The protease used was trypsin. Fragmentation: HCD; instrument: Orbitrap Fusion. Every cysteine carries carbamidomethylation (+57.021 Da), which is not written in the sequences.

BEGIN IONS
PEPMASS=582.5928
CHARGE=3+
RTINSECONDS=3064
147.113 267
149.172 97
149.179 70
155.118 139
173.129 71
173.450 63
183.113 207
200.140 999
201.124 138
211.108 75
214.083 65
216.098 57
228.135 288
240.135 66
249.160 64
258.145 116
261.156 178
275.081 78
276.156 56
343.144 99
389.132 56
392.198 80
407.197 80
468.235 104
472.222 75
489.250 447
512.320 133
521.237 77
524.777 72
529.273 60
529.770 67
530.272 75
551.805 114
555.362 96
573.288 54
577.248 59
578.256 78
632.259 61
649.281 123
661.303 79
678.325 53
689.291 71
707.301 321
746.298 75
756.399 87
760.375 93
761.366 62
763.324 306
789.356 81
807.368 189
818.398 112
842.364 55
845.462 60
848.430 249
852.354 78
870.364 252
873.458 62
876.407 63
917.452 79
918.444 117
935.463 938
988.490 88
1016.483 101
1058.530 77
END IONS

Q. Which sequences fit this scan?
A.
1) YGKGDGEYINCPMNK (0.99)

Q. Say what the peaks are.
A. 147.113 -> y1, 261.156 -> y2, 343.144 -> internal PMN, 389.132 -> internal CPM, 392.198 -> y3, 472.222 -> y4-17, 489.250 -> y4, 521.237 -> b5, 578.256 -> b6, 632.259 -> y5-17, 649.281 -> y5, 689.291 -> b7-18, 707.301 -> b7, 746.298 -> y6-17, 763.324 -> y6, 842.364 -> a8, 852.354 -> b8-18, 870.364 -> b8, 876.407 -> y7
Another precursor seems to contribute: NLSGIRDMEK, charge 2, m/z 581.80; its peaks: 228.135 -> b2, 276.156 -> y2, 407.197 -> y3, 678.325 -> y5, 756.399 -> b7, 848.430 -> y7, 935.463 -> y8, 1016.483 -> b9